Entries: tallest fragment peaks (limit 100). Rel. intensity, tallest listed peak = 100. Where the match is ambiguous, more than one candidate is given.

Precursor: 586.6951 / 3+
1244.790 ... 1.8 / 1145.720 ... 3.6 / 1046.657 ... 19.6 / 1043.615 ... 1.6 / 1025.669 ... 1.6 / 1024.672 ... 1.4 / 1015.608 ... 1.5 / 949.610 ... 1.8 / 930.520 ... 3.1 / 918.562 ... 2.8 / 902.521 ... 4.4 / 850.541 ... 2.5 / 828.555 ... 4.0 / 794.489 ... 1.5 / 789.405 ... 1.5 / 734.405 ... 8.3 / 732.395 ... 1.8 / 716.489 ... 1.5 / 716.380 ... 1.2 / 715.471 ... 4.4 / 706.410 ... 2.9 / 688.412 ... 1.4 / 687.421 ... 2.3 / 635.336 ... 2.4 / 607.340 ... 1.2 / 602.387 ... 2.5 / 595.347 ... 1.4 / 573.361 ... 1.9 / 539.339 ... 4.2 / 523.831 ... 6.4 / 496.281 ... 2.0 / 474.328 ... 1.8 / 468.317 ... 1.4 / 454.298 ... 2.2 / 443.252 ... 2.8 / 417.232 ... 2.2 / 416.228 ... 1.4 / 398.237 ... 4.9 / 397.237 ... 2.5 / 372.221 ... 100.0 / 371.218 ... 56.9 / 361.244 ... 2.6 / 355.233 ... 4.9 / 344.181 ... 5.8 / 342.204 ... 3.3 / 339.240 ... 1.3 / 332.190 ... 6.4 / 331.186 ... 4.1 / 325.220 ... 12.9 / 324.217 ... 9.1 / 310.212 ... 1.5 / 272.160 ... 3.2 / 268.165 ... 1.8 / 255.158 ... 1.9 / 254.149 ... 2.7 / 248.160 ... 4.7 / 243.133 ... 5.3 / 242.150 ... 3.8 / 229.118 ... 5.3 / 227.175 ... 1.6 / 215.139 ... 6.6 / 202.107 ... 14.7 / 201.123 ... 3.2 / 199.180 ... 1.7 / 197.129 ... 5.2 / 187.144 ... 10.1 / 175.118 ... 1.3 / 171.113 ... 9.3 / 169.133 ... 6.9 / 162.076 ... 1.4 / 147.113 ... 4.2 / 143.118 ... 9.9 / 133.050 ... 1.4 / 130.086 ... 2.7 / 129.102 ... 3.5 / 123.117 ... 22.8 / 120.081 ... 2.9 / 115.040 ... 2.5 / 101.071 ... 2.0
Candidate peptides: unassigned

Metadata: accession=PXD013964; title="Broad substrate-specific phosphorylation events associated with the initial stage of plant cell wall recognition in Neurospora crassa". This one is from Neurospora crassa. Recorded for this sample: strain: FGSC 2489; genotype: wild type; medium: Vogel's salts, pre-grown on 2% sucrose; treatment: glucomannodextrins; dose: 2 mM; time: 2 minute. Proteins were digested with trypsin. The peptides were measured on Q Exactive.